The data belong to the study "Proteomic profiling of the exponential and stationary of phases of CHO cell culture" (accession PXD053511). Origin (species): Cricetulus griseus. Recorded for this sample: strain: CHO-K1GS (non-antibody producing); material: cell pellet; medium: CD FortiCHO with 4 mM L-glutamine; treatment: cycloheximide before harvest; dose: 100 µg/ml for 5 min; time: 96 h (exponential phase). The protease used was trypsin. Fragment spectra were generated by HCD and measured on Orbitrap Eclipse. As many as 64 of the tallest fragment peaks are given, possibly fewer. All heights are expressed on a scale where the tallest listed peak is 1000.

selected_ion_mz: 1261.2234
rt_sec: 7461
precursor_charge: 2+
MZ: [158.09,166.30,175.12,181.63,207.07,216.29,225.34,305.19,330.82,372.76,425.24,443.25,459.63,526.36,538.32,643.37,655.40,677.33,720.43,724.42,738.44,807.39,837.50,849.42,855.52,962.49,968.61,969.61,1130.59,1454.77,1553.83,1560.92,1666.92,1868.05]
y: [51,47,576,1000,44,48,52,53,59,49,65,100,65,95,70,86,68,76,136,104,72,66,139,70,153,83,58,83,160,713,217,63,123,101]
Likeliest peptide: LVETLVSLLVPLNPALATAALDC(cam)K
Confidence: very likely
Modified residues: carbamidomethylation on C23
Elemental formula: C114H197N27O34S
Calculated mass: 2520.4237 Da
Intensity explained: 44%
Cleavages seen: 9 of 23
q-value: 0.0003
Residues whose order the peaks leave open: L1-T4, L5-V6, S7-L8, P11-N13, P14-A15, A17-T18, A19-K24
Annotation: 677.33 = y6, 849.42 = y8, 962.49 = y9, 1130.59 = y11, 1454.77 = y14, 1553.83 = y15, 1666.92 = y16, 443.25 = b4, 655.40 = b6, 855.52 = b8, 968.61 = b9, 425.24 = b4-H2O, 538.32 = b5-H2O, 724.42 = b7-H2O, 837.50 = b8-H2O